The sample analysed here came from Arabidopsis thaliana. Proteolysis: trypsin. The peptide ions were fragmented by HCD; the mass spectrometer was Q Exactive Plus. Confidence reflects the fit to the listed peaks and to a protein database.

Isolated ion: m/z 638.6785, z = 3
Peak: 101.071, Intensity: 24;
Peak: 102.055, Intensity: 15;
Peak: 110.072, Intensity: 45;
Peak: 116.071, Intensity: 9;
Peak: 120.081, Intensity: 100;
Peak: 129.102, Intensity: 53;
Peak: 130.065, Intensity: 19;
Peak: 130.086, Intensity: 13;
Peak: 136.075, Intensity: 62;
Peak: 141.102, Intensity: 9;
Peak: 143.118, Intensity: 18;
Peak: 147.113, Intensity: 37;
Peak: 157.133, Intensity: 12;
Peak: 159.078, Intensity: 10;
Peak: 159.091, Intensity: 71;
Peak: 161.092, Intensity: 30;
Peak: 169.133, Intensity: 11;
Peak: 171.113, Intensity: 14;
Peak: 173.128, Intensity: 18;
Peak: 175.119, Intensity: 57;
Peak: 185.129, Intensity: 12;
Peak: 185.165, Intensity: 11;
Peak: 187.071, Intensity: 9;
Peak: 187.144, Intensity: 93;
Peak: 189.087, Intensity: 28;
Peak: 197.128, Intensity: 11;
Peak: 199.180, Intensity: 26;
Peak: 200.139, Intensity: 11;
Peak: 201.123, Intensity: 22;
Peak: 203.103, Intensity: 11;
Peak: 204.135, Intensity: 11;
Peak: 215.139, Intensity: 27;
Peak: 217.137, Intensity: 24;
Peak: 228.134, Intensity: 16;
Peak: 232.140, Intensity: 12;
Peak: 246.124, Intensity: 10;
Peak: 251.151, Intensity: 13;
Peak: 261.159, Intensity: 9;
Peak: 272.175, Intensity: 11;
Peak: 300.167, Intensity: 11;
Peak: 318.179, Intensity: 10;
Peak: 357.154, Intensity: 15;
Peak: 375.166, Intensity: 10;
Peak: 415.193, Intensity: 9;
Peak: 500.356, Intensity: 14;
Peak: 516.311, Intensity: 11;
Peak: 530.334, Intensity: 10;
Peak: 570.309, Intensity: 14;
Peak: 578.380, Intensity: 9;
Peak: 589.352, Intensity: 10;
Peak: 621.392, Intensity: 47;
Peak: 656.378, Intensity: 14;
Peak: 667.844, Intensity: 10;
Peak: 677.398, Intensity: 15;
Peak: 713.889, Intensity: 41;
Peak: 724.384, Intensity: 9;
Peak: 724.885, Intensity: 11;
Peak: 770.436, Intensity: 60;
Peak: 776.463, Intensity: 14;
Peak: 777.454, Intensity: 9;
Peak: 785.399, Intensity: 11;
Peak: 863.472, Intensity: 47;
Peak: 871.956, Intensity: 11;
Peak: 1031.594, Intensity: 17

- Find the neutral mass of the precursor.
  1913.014 Da, which is the difference m/z − 1.00728 multiplied by 3.

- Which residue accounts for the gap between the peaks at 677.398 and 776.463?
  For a gap of 99.065, the match is valine (V), with residue mass 99.068.

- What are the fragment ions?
  147.113 (y1 +K), 173.128 (y3++ +VV), 530.334 (y5 +GQ), 677.398 (y6 +F), 776.463 (y7 +V), 656.378 (y11++), 713.889 (y12++ +D), 770.436 (y13++ +L), 863.472 (y14++ +W), 189.087 (b2 +TS), 375.166 (b3 +W), 785.399 (b13++), 129.102 (y1-H2O), 130.086 (y1-NH3), 357.154 (b3-H2O), 161.092 (a2), 200.139 (internal QV-CO), 228.134 (internal QV), 300.167 (internal GK[GG]), 415.193 (internal DGK[GG]), 101.071 (Q immonium), 110.072 (H immonium), 120.081 (F immonium), 159.091 (W immonium)

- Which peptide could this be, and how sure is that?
  1) TSWLDGK[GG]HVVFGQVVK, probability 99%

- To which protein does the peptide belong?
  Peptidyl-prolyl cis-trans isomerase CYP18-4 (CYP18-4, Q42406), residues 126 to 141.

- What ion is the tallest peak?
  For m/z 120.081, the assignment is F immonium: the immonium ion of phenylalanine.

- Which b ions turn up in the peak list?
  b2, b3 and b13.

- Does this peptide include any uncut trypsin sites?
  There are none.